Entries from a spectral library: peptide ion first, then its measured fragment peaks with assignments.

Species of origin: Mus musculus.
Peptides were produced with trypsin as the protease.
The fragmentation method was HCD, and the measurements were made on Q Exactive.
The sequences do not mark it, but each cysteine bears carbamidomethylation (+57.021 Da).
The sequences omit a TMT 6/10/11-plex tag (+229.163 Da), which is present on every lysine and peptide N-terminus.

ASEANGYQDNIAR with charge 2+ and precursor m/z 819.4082
    112.087 10 = R-NH3 immonium
    115.087 4
    116.071 4
    136.076 22 = Y immonium
    149.045 11
    158.093 15 = y1-NH3
    158.118 24
    167.056 9
    175.119 46 = y1
    176.160 6
    184.133 4
    186.076 13
    186.153 3
    188.129 3
    188.160 10
    200.140 8 = int NI-CO
    221.084 4
    225.043 7
    228.135 9 = int NI
    229.130 12 = y2-NH3
    230.078 4 = int DN
    230.171 100 = intact tag
    239.095 8
    246.156 7 = y2
    273.213 25 = a1
    281.052 13
    285.010 4
    290.113 7
    299.062 41
    300.062 13
    301.208 34 = b1
    344.977 9
    359.028 21
    360.245 9 = a2
    373.197 3
    388.240 20 = b2
    415.037 7
    456.256 18 = y4-NH3
    473.284 94 = y4
    489.286 19 = a3
    517.283 39 = b3
    545.831 3
    588.317 21 = b4
    603.820 3
    604.321 4
    615.321 3
    702.363 23 = b5
    759.383 22 = b6
    810.899 12 = parent-NH3^2
    894.451 9 = a7
    905.422 7 = b7-NH3
    922.447 19 = b7
    936.451 12 = y8
    1034.479 3
    1050.500 13 = b8
    1121.536 14 = y10
    1165.530 14 = b9
    1279.573 4 = b10
    1337.609 11 = y12
    1463.656 7
    1465.660 7
    1479.679 7
    1480.682 26
    1484.684 7
Confidence in the match: secure

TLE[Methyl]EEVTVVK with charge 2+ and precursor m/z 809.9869
    110.072 5
    120.081 9
    163.086 5
    173.150 8
    175.156 6
    176.160 12
    186.153 10
    188.160 10
    201.123 2 = int VT
    227.102 4
    229.167 3
    230.170 100 = intact tag
    248.180 5
    257.150 2 = int LE[Methyl]
    259.093 3 = int EE
    259.197 4
    287.192 13
    303.223 19 = a1
    313.207 8
    331.218 42 = b1
    367.229 3
    376.275 72 = y1
    377.239 3
    384.141 2 = int E[Methyl]EE-H2O
    395.782 7
    400.275 5
    402.150 2 = int E[Methyl]EE
    416.307 9 = a2
    426.291 4 = b2-H2O
    426.741 3
    444.302 31 = b2
    473.328 12
    475.344 37 = y2
    491.281 2
    559.367 6 = a3
    560.288 3
    574.413 14 = y3
    587.360 25 = b3
    675.459 25 = y4
    688.408 8 = a4
    716.402 22 = b4
    774.527 12 = y5
    790.556 5
    800.983 3 = parent-H2O^2
    801.489 5 = parent-H2O^2 isotope
    817.454 8 = a5
    845.444 38 = b5
    903.570 7 = y6
    916.520 3 = a6
    933.451 4
    944.513 23 = b6
    1001.542 5
    1027.550 15 = b7-H2O
    1032.611 7 = y7
    1045.563 17 = b7
    1126.619 11 = b8-H2O
    1144.625 5 = b8
    1175.667 3 = y8
    1243.695 3 = b9
    1244.703 5
    1288.758 2 = y9
    1461.840 6
    1462.846 6
    1463.848 8
Confidence in the match: probable

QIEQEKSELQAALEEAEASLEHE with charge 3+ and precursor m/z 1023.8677
    102.055 6 = E immonium
    110.072 100 = H immonium
    120.081 6
    173.129 6
    175.119 7
    176.082 12
    176.160 6
    183.077 7 = int EA-H2O
    188.160 5
    194.093 6
    201.087 12 = int EA
    221.104 23
    230.171 42 = intact tag
    239.114 14
    243.134 12 = int IE
    247.197 6
    248.114 5
    249.098 43
    259.093 8 = int EE
    266.125 9
    267.109 56 = y2-H2O
    284.136 40
    312.120 6 = int EEA-H2O
    330.130 5 = int EEA
    330.234 13 = a1
    358.229 33 = b1
    376.276 9
    378.140 7
    395.168 7
    396.151 9 = y3-H2O
    413.178 5
    471.313 13 = b2
    581.661 15
    581.996 19
    600.356 16 = b3
    605.341 9
    607.862 14 = b6^2
    651.374 6 = b7^2
    667.306 5 = y6-H2O
    684.331 5
    701.900 9
    715.899 41 = b8^2
    728.415 8 = b4
    772.440 19 = b9^2
    781.455 5
    822.471 8
    836.470 56 = b10^2
    857.456 8 = b5
    857.990 5
    871.989 47 = b11^2
    898.998 7 = b12-NH3^2
    907.507 53 = b12^2
    928.479 9
    928.983 13
    964.049 24 = b13^2
    1020.060 6 = b14-NH3^2
    1028.571 21 = b14^2
    1093.094 15 = b15^2
    1093.594 23 = b15^2 isotope
    1128.611 8 = b16^2
    1193.133 5 = b17^2
    1193.633 11 = b17^2 isotope
    1228.650 5 = b18^2
    1263.160 5 = b19-H2O^2
Confidence in the match: probable

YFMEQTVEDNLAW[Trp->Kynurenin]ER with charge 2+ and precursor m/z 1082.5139
    112.087 2 = R-NH3 immonium
    116.071 4
    120.081 5 = F immonium
    136.076 7 = Y immonium
    146.060 8
    158.092 4 = y1-NH3
    173.150 4
    174.055 9
    175.119 25 = y1
    175.156 3
    176.160 5
    183.149 4
    186.153 6
    188.160 10
    200.140 3 = int NL-CO
    203.118 2
    211.144 3
    227.103 4
    228.134 3 = int NL
    229.166 2
    230.078 3 = int DN
    230.170 100 = intact tag
    287.135 2 = y2-NH3
    304.162 3 = y2
    331.218 5
    359.213 10
    365.239 23 = a1
    376.276 23
    393.234 36 = b1
    442.172 5
    477.210 12 = y3-NH3
    490.254 5
    491.303 3
    494.236 2 = y3
    506.746 2
    512.308 10 = a2
    539.342 4
    540.303 26 = b2
    565.273 3 = y4
    591.301 4
    619.297 9
    643.349 5 = a3
    671.343 12 = b3
    678.358 3 = y5
    738.435 3
    766.366 3
    772.390 4 = a4
    775.375 4 = y6-NH3
    792.401 26 = y6
    800.385 15 = b4
    817.413 3
    823.386 8
    900.452 3 = a5
    907.428 6 = y7
    928.444 9 = b5
    936.470 5
    966.483 2
    1011.482 4 = b6-H2O
    1029.493 6 = b6
    1035.541 3
    1129.553 3
    1236.587 3 = y10
    1372.622 2 = b9
    1772.793 2
Confidence in the match: probable